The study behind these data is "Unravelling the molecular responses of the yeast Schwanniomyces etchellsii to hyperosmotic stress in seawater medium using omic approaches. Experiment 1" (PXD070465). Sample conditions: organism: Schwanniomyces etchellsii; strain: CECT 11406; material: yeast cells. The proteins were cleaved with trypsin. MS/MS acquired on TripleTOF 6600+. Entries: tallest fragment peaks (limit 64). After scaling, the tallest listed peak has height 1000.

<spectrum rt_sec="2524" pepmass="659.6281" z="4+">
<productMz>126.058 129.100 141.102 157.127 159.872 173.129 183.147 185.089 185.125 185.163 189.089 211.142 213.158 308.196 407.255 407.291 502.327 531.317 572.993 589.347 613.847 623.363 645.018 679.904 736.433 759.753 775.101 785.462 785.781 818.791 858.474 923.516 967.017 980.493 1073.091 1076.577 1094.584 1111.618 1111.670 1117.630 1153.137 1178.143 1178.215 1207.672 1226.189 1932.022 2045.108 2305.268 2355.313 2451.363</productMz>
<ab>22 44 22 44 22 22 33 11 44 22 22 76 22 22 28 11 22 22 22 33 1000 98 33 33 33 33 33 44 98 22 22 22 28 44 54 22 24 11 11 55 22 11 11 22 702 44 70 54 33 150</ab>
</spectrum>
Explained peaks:
ion	m/z
y10	1117.630
y11++ +K	623.363
y12++ +L	679.904
y13++ +L	736.433
y15++ +ED	858.474
y17 +SE	1932.022
y18 +I	2045.108
y22	2451.363
y22++	1226.189
b2 +LA	185.125
y1-H2O	129.100
y14-NH3++	785.462
int. PPL	308.196
Call: LAPPLVISEEDLLKGVESIRESLK, probability 0.90
Modifications: none
Formula: C118H203N29O38
Matched intensity: 40%
Bond coverage: 8 of 23
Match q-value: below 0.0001
Residues the ladder does not order: L1-A2, P3-V6, S8-E9, E10-D11, G15-K24